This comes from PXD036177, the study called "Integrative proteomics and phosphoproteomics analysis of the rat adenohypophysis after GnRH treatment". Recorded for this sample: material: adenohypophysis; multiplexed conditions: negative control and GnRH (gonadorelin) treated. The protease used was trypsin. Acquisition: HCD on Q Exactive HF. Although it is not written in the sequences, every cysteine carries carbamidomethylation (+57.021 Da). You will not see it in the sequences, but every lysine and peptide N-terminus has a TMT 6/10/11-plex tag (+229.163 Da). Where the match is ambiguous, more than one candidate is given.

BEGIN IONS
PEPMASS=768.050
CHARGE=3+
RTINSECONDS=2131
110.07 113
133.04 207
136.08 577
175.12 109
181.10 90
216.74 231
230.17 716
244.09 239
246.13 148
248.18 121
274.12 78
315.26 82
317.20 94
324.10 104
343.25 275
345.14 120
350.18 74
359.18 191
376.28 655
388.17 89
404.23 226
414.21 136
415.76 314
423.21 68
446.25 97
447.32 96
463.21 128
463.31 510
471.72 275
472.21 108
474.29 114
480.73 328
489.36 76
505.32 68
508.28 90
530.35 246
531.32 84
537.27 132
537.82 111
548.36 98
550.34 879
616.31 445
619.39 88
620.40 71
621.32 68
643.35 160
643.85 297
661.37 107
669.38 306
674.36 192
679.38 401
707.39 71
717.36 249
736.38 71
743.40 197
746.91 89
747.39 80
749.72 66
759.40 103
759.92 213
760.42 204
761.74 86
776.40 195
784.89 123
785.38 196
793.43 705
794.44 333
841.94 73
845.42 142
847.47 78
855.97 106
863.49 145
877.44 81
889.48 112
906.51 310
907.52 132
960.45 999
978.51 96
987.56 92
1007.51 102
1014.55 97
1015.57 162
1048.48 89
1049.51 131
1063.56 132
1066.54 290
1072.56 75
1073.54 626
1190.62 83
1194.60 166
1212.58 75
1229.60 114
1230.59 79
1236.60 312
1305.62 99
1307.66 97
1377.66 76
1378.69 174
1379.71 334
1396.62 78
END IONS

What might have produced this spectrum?
SSPDTQDLYCLNESSK
Estimated confidence: high, 99%

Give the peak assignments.
- 133.04: imm(C(cam))
- 136.08: imm(Y)
- 230.17: tag ion
- 244.09: internal QD
- 246.13: internal CL-CO
- 274.12: internal CL
- 317.20: b1
- 324.10: internal YC
- 345.14: internal DTQ
- 376.28: y1
- 388.17: internal CLN
- 404.23: b2
- 463.31: y2
- 550.34: y3
- 616.31: b4
- 661.37: y4-H2O
- 679.38: y4
- 717.36: b5
- 776.40: y5-NH3
- 793.43: y5
- 845.42: b6
- 889.48: y6-NH3
- 906.51: y6
- 960.45: b7
- 1049.51: y7-NH3
- 1066.54: y7
- 1073.54: b8
- 1212.58: y8-NH3
- 1229.60: y8
- 1236.60: b9
- 1396.62: b10
Looks chimeric with: SEIDMNEIK, 2+, precursor 768.92. Ions: b2 446.25, y2 489.36, b4 674.36, y5 863.49, y6 978.51, b7 1048.48